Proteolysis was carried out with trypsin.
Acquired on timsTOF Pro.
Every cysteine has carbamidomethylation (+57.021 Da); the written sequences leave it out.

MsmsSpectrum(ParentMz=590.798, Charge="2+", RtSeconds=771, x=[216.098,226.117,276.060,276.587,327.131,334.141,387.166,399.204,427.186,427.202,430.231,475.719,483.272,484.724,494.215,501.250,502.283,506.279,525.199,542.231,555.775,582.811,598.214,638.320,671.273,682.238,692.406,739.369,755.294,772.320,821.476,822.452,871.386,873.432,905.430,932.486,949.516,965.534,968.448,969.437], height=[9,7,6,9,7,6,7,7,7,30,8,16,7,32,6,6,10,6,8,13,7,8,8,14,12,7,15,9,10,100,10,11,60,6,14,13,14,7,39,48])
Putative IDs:
- LVPVTEDHDR [secure, 99%]
Matched intensity: 53%
Cleavages seen: 6 of 9
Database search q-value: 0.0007
Order taken from the database: L1-V2, H8-R10
Fragment assignments: 772.320 (y6); 871.386 (y7); 968.448 (y8); 484.724 (y8++); 427.202 (y3); 475.719 (y8-H2O++); 542.231 (y4); 671.273 (y5); 755.294 (y6-NH3); 525.199 (y4-NH3); 327.131 (y5-H2O++)